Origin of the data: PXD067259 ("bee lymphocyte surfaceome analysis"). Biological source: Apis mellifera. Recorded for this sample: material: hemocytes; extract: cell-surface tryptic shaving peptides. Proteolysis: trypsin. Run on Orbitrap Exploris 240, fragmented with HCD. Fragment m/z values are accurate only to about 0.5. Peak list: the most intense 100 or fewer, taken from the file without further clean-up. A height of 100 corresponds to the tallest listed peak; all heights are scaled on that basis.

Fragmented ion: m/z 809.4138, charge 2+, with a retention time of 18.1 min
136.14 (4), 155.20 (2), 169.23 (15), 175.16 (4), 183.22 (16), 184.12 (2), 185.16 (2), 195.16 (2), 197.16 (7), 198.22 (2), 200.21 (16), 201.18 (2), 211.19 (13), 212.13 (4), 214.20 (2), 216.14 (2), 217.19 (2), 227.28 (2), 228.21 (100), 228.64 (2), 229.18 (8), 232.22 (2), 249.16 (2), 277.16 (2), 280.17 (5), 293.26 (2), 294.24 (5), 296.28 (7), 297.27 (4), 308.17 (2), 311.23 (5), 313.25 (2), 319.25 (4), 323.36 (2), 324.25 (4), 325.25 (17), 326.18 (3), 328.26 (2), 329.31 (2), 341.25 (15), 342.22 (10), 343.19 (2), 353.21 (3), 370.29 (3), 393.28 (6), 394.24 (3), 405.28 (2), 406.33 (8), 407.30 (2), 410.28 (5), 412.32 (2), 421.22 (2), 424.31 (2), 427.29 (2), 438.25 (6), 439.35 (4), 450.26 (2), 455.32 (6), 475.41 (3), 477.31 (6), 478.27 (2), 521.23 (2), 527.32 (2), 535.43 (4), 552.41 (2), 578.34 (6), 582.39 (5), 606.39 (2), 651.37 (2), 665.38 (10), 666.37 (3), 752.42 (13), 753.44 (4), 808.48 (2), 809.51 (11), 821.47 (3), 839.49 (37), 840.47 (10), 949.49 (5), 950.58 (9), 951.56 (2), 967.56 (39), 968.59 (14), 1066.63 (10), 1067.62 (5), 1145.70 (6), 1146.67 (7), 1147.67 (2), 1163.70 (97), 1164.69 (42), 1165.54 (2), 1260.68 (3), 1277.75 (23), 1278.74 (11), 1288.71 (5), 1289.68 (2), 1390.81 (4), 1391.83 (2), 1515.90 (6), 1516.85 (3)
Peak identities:
228.21,b2
1163.70,y12
1164.69,y12 M+1
967.56,y10
839.49,y9
1277.75,y13
200.21,a2
341.25,b3
968.59,y10 M+1
752.42,y8
211.19,b2-NH3
1278.74,y13 M+1
1066.63,y11
840.47,y9 M+1
665.38,y7
950.58,y10-NH3
406.33,y4
1146.67,y12-NH3
477.31,y5
1145.70,y12-H2O
438.25,b4-NH3
455.32,b4
578.34,y6
582.39,y12²⁺
1067.62,y11 M+1
949.49,y10-H2O
319.25,y3
175.16,y1
1390.81,y14
753.44,y8 M+1
535.43,b5-NH3
324.25,b3-NH3
1260.68,y13-NH3
821.47,y9-H2O
666.37,y7 M+1
552.41,b5
1391.83,y14 M+1
1147.67,y12-NH3 M+1
407.30,y4 M+1
951.56,y10-NH3 M+1
232.22,y2
651.37,b6
323.36,b3-H2O
214.20,y2-H2O
478.27,y5 M+1
Interpretation: LNINPVQSSSTASSGR, probability 99%
Modifications: none; Chemical formula: C65H112N22O26; Intensity explained: 72%; Cleavages seen: 14 of 15; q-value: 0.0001; Protein's organism: Apis mellifera; Measured neutral mass: 1616.813 Da; Order taken from the database: L1-N2